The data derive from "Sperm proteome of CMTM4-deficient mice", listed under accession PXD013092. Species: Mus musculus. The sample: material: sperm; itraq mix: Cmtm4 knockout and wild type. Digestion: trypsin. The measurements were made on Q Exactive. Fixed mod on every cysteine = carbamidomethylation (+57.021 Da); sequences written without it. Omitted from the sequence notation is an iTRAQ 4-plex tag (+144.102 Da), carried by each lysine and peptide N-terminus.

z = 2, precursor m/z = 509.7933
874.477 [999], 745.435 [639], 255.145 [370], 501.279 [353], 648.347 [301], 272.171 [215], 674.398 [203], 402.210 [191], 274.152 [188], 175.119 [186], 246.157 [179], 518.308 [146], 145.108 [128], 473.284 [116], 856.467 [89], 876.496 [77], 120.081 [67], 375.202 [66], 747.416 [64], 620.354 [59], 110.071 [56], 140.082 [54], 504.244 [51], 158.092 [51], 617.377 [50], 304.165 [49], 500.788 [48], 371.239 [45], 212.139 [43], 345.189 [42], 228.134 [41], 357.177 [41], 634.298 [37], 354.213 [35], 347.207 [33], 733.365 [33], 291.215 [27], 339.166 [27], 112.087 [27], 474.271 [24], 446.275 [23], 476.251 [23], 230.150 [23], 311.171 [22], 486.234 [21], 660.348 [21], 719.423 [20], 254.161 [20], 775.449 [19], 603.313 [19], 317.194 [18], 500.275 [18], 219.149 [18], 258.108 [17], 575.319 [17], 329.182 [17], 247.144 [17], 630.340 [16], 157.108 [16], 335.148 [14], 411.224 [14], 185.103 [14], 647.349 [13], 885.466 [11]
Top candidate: EAGVFVPR (0.99)
Modified residues: only the fixed ones; Calculated mass: 1017.5729 Da; Precursor mass error: -0.9 ppm; Intensity explained: 68%; Bond coverage: 7 of 7; Source protein: ATP-citrate synthase (Acly, Q91V92); Position in protein: 771-778; Taxon: Mus musculus; Precursor neutral mass: 1017.572 Da
Fragment assignments: 175.119: y1+, 272.171: y2+, 371.239: y3+, 518.308: y4+, 617.377: y5+, 674.398: y6+, 745.435: y7+, 274.152: b1+, 345.189: b2+, 402.210: b3+, 501.279: b4+, 648.347: b5+, 747.416: b6+, 157.108: y1-H2O+, 158.092: y1-NH3+, 254.161: y2-H2O+, 255.145: y2-NH3+, 354.213: y3-NH3+, 630.340: b5-H2O+, 246.157: a1+, 317.194: a2+, 473.284: a4+, 620.354: a5+, 719.423: a6+, 500.788: prec-H2O++, 219.149: internal-VF-CO, 228.134: internal-AGV, 247.144: internal-VF, 304.165: internal-GVF, 375.202: internal-AGVF, 112.087: R-NH3 immonium, 120.081: F immonium, 145.108: cleaved tag